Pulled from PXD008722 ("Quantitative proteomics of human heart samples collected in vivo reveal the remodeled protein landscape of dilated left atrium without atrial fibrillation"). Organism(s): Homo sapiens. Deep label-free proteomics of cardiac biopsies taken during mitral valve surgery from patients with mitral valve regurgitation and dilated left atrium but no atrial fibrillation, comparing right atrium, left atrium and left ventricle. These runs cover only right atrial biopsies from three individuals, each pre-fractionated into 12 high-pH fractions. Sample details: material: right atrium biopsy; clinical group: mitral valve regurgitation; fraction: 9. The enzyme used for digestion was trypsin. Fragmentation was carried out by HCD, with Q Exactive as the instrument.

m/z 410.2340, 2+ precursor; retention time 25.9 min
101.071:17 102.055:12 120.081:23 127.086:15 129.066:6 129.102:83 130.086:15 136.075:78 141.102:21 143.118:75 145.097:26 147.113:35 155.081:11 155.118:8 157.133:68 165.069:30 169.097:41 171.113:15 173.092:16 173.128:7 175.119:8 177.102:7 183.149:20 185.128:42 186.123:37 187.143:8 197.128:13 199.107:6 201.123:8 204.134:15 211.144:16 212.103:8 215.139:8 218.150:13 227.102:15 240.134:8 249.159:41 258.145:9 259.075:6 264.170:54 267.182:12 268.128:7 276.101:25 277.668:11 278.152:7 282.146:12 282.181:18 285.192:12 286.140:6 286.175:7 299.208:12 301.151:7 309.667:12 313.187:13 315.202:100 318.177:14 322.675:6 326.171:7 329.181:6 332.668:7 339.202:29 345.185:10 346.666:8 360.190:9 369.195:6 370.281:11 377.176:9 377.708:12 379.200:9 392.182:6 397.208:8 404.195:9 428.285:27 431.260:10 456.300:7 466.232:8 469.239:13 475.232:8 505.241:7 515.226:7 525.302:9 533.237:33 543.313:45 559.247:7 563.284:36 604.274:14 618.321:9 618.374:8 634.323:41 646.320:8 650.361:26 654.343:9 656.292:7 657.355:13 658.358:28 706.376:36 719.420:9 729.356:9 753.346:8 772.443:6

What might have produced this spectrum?
LYDLPAK, probability 99%

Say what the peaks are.
y1-H2O+ 129.102 | y1-NH3+ 130.086 | Imm-Y 136.075 | y1+ 147.113 | y2-NH3+ 201.123 | y2+ 218.150 | a2+ 249.159 | internal LPA 282.181 | y3+ 315.202 | internal DLP 326.171 | b3+ 392.182 | internal DLPA 397.208 | y4+ 428.285 | y5-H2O+ 525.302 | y5+ 543.313 | y6+ 706.376

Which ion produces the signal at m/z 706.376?
m/z 706.376 is identified as y6+, representing the last 6 residues (YDLPAK), charge 1+.

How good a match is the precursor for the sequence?
A theoretical m/z of 410.2342 puts the error at -0.4 ppm.